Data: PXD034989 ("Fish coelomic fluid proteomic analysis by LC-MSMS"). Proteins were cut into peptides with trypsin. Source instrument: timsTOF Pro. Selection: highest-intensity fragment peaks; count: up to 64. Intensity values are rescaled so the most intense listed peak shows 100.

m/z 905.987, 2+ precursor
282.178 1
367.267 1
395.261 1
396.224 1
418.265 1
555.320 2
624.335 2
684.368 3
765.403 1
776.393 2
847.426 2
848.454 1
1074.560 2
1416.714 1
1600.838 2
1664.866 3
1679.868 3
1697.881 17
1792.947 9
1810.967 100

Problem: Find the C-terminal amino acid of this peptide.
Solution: That is lysine (K).

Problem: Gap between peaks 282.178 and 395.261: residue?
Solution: Measured gap 113.083 versus residue mass 113.084: a match to leucine or isoleucine (L/I).

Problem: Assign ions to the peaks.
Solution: b3+ = 282.18 | b4+ = 395.26 | internal PAIN = 396.22 | y4+ = 418.27 | y5+ = 555.32 | b6+ = 624.34 | y6+ = 684.37 | y13++ = 765.40 | b14++ = 776.39 | y7+ = 847.43 | y9+ = 1074.56 | y12+ = 1416.71 | y14+ = 1600.84 | b15+ = 1664.87 | y15-H2O+ = 1679.87 | y15+ = 1697.88 | p+ = 1810.97

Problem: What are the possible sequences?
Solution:
  IPAINDLNLYEHTGLK (prob. 0.99)